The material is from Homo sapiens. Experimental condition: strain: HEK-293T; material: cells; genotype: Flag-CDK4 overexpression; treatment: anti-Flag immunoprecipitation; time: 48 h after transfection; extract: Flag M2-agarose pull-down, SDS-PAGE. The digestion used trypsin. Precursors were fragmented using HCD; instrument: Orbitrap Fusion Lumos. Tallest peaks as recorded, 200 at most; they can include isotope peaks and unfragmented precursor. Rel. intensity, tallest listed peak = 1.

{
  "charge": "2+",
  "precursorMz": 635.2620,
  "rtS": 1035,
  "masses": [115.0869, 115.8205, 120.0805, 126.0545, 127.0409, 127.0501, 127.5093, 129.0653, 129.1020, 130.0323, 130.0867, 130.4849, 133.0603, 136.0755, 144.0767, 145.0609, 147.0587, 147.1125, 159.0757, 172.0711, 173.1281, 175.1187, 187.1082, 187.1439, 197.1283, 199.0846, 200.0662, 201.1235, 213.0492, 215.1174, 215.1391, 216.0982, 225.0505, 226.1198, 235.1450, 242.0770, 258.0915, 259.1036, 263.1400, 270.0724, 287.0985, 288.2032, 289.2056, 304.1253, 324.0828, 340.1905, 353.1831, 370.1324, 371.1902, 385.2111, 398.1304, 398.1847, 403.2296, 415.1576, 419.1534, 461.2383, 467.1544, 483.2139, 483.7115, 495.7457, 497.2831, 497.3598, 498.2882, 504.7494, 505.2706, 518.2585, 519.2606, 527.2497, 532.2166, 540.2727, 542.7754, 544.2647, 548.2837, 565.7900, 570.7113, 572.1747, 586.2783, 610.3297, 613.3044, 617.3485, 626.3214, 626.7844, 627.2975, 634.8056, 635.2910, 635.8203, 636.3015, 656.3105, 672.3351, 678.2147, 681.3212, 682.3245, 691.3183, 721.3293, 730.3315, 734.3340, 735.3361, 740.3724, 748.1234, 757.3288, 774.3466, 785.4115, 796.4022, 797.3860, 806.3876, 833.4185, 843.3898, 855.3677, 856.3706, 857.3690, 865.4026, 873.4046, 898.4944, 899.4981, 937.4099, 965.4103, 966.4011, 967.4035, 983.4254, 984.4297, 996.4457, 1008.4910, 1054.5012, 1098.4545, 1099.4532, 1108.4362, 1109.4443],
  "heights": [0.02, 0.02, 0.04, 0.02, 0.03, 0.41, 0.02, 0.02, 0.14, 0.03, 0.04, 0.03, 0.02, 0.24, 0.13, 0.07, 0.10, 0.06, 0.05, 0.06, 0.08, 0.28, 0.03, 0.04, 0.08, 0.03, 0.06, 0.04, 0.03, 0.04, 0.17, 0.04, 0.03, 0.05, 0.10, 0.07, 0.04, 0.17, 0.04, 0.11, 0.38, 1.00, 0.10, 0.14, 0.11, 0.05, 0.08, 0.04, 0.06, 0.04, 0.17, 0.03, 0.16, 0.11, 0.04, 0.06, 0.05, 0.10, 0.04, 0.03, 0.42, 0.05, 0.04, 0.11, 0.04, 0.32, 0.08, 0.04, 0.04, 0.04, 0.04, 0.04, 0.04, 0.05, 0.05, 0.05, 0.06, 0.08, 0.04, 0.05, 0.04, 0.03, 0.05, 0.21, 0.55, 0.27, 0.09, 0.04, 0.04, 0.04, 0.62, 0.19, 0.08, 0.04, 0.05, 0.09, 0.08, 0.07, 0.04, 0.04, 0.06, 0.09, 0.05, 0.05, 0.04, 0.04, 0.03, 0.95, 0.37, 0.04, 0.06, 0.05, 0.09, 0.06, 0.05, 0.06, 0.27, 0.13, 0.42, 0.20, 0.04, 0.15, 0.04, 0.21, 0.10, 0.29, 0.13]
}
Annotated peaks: 136.0755 -> Imm-Y, 144.0767 -> a_1, 172.0711 -> b_1, 175.1187 -> y_1, 259.1036 -> a_2, 270.0724 -> b_2-NH3, 287.0985 -> b_2, 288.2032 -> y_2, 289.2056 -> y_2 isotope, 398.1304 -> b_3-NH3, 403.2296 -> y_3, 415.1576 -> b_3, 483.2139 -> y_7-H2O++, 483.7115 -> y_7-H2O++ isotope, 855.3677 -> y_6, 856.3706 -> y_6 isotope, 857.3690 -> y_6 2nd isotope, 965.4103 -> y_7-H2O, 966.4011 -> y_7-NH3, 967.4035 -> y_7-NH3 isotope, 983.4254 -> y_7, 984.4297 -> y_7 isotope, 1098.4545 -> y_8, 1099.4532 -> y_8 isotope
Possible identities:
#1 [Carbamidomethyl]-NDQC[Carbamidomethyl]YEDIR, 0.80
Precursor neutral mass: 1268.509 Da